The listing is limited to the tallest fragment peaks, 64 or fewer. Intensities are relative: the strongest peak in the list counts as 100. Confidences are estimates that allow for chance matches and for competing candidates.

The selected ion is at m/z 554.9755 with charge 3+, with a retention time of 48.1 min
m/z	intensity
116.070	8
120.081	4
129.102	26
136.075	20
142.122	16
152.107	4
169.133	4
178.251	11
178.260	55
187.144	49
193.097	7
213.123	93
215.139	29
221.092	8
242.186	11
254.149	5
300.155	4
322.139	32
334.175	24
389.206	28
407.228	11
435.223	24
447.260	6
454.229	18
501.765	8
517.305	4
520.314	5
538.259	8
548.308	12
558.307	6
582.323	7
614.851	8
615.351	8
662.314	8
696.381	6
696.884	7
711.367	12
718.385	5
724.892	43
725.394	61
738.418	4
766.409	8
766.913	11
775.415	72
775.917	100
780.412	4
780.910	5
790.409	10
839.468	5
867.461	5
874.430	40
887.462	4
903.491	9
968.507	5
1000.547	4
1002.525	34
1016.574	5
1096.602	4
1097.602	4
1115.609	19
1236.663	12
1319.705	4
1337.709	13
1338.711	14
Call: ITGYIIKYEKPGSPP, probability 0.99
PTMs: none
Calculated monoisotopic mass: 1661.9029 Da
Error: +1.1 ppm
Bond coverage: 13 of 14
Peak labels:
116.07: y1 +P
213.12: y2 +P
300.16: y3 +S
454.23: y5 +PG
582.32: y6 +K
711.37: y7 +E
874.43: y8 +Y
1002.53: y9 +K
501.77: y9^2
1115.61: y10 +I
558.31: y10^2
614.85: y11^2 +I
696.38: y12^2 +Y
724.89: y13^2 +G
775.42: y14^2 +T
215.14: b2 +IT
435.22: b4 +GY
548.31: b5 +I
1097.60: y10-18
766.41: y14-18^2
254.15: b3-18
187.14: a2
407.23: a4
520.31: a5
193.10: int GY-28
221.09: int GY
242.19: int IK
322.14: int TGY
334.18: int GYI
447.26: int GYII
136.08: Y immonium
615.35: y11^2 isotope
696.88: y12^2 isotope
725.39: y13^2 isotope
766.91: y14-18^2 isotope
775.92: y14^2 isotope

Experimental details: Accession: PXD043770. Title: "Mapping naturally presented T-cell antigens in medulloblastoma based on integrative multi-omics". The origin of the sample is Homo sapiens. Experimental condition: material: brain tumor tissue; clinical group: medulloblastoma; extract: HLA class II immunoprecipitation (Tü39 and L243). Protease: none. Precursors were fragmented using HCD; instrument: Orbitrap Fusion Lumos.